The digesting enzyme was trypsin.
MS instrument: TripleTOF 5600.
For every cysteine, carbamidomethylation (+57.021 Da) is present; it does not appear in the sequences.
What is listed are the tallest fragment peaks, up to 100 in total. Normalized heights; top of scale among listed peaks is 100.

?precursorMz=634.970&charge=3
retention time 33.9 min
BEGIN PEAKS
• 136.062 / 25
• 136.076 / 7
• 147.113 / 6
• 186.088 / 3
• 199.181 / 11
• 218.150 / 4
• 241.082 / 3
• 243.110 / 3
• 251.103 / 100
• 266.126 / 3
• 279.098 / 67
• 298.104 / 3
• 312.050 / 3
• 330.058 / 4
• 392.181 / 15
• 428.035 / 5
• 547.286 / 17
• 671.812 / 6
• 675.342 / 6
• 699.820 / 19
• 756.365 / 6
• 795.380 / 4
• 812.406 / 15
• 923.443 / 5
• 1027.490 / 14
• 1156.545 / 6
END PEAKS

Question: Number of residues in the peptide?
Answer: 17 residues long.

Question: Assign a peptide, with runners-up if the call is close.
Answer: DYIIGGQESQHQTNNAK
Chance of being right: 0.99

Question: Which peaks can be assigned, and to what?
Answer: y1+ at 147.113, y2+ at 218.150, y5+ at 547.286, y6+ at 675.342, y7+ at 812.406, y9+ at 1027.490, y10+ at 1156.545, y13++ at 699.820, y14++ at 756.365, b2+ at 279.098, b3+ at 392.181, y7-NH3+ at 795.380, y8-NH3+ at 923.443, a2+ at 251.103, int. GQ at 186.088, int. GGQ at 243.110, int. QH at 266.126, imm. Y at 136.076